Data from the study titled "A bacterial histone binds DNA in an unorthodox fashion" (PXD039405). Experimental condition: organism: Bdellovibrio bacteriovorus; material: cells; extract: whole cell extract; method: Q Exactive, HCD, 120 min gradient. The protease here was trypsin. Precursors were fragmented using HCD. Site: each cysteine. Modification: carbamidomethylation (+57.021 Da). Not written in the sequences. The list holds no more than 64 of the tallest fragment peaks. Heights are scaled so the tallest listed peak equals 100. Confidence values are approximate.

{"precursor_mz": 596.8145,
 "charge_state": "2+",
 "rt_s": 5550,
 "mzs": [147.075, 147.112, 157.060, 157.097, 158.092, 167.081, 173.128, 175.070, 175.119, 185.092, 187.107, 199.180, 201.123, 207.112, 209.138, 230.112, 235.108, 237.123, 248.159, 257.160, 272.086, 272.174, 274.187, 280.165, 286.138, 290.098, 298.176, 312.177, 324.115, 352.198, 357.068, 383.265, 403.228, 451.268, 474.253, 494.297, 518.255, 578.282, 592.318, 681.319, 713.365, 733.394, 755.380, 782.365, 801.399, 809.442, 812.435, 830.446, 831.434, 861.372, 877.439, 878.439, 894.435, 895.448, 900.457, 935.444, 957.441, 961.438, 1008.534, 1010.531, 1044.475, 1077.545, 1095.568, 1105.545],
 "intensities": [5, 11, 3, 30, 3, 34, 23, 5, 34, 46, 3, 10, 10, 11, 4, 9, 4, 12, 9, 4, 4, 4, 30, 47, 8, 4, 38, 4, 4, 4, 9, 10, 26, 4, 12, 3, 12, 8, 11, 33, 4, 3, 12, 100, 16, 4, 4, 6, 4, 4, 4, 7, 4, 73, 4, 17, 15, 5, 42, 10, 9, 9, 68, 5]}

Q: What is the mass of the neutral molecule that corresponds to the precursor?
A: Neutral mass: 1191.614 Da; formula: (m/z − 1.00728) × 2.

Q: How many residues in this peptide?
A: 10 amino acid residues.

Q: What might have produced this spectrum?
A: PSLLTYDEVR
Confidence: firm, 99%
Runners-up: none

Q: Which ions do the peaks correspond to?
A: 175.119 y(1) +R; 274.187 y(2) +V; 403.228 y(3) +E; 518.255 y(4) +D; 681.319 y(5) +Y; 782.365 y(6) +T; 895.448 y(7) +L; 1008.534 y(8) +L; 1095.568 y(9) +S; 185.092 b(2) +PS; 298.176 b(3) +L; 158.092 y(1)-NH3; 257.160 y(2)-NH3; 877.439 y(7)-H2O; 1077.545 y(9)-H2O; 167.081 b(2)-H2O; 280.165 b(3)-H2O; 494.297 b(5)-H2O; 157.097 a(2); 173.128 SL-CO internal; 201.123 SL internal

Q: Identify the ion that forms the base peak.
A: m/z 782.365 is y(6): the last 6 residues (TYDEVR), charge 1+.